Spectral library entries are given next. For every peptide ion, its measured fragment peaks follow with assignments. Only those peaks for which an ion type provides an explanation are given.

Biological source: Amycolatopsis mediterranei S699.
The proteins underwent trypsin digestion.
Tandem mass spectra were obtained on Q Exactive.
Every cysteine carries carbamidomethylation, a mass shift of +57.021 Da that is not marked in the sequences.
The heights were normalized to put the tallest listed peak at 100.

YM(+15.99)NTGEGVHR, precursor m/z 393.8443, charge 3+
[
84.045|21% [Imm-E-H2O]
87.056|4% [Imm-N]
102.055|18% [Imm-E]
110.071|28% [Imm-H]
112.087|3% [Imm-R-NH3]
136.076|100% [Imm-Y]
156.593|8% [y2++]
159.077|3% [int TG]
175.119|49% [y1+]
188.103|7% [int NT-CO]
198.088|7% [int NT-H2O]
216.098|10% [int NT]
234.637|9% [y4++]
247.108|10% [b2-CH4SO+]
262.083|6% [int M(+15.99)N]
290.154|4% [y5-H2O++]
311.105|6% [b2+]
312.177|36% [y2+]
369.190|10% [y7-H2O++]
378.193|3% [y7++]
411.247|7% [y3+]
426.702|7% [y8-NH3++]
468.266|41% [y4+]
579.294|3% [y5-H2O+]
597.311|11% [y5+]
636.329|6% [y6-H2O+]
654.329|32% [y6+]
755.373|9% [y7+]
]
Estimated probability: 99%

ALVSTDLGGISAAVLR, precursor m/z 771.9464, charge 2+
[
157.133|31% [a2+]
175.119|10% [y1+]
185.128|70% [b2+]
187.107|6% [int VS]
284.196|19% [b3+]
371.228|6% [b4+]
569.288|6% [b6-H2O+]
587.300|8% [b6+]
616.373|25% [y6+]
729.457|8% [y7+]
786.474|22% [y8+]
843.504|100% [y9+]
956.594|35% [y10+]
1071.605|28% [y11+]
1172.660|24% [y12+]
1259.704|41% [y13+]
]
Estimated probability: 99%

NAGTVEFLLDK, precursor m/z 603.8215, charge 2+
[
86.097|58% [Imm-L/I]
87.056|8% [a1+]
88.039|32% [Imm-D]
120.080|12% [Imm-F]
129.102|10% [y1-H2O+]
147.112|14% [y1+]
158.092|100% [a2+]
186.087|68% [b2+]
187.088|7% [b2+ iso1]
243.109|9% [b3+]
262.140|11% [y2+]
375.222|11% [y3+]
635.378|8% [y5+]
]
Estimated probability: 99%

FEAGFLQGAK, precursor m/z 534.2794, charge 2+
[
84.045|4% [Imm-E-H2O]
84.081|2% [Imm-K-NH3]
86.097|18% [Imm-L/I]
101.071|2% [Imm-Q]
102.055|7% [Imm-E]
120.081|100% [Imm-F]
129.102|5% [y1-H2O+]
130.086|2% [y1-NH3+]
147.113|4% [y1+]
242.149|2% [int LQ]
249.123|67% [a2+]
257.125|2% [int QGA]
275.171|11% [y3+]
276.134|6% [int AGF]
277.117|33% [b2+]
348.156|2% [b3+]
385.219|4% [y4-H2O+]
386.204|6% [y4-NH3+]
389.216|3% [int FLQ]
403.229|10% [y4+]
446.238|2% [int GFLQ]
516.314|11% [y5+]
663.380|6% [y6+]
720.404|18% [y7+]
774.409|2% [y8-NH3+]
791.439|57% [y8+]
902.474|4% [y9-H2O+]
920.484|11% [y9+]
]
Estimated probability: 99%